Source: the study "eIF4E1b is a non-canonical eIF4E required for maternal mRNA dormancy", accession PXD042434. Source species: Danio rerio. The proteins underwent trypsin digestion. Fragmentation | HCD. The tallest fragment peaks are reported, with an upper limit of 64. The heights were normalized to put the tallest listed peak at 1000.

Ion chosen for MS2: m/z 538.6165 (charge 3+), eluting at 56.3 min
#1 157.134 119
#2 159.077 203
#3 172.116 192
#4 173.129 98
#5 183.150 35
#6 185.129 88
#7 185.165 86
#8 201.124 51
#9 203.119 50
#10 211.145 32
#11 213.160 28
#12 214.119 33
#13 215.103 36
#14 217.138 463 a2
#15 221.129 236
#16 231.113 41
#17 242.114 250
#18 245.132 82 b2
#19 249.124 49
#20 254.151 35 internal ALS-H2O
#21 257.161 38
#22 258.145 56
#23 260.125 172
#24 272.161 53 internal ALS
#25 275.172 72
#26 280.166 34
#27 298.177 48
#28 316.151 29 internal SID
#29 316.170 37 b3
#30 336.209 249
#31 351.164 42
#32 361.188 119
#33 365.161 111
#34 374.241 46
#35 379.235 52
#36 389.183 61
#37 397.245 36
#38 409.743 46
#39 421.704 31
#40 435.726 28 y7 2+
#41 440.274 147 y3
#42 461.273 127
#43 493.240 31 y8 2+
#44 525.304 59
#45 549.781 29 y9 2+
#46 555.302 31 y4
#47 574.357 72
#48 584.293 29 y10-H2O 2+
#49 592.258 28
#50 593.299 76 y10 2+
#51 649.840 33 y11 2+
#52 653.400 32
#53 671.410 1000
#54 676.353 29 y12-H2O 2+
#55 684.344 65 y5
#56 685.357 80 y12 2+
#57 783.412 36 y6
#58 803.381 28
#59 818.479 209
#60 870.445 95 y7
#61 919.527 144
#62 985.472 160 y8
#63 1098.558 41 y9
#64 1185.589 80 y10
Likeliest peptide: MIALSIDSVEDHRK
ID confidence: 0.99
Close rivals: none
Modified residues: none | Calculated mass: 1612.8243 Da | Mass error: +2.1 ppm | Bond coverage: 10 of 13 | Source protein: Peroxiredoxin-6 (prdx6, Q6PBK9) | Position in protein: 67-80 | Taxon: Danio rerio | Precursor neutral mass: 1612.828 Da | Order taken from the database: M1-I2, H12-K14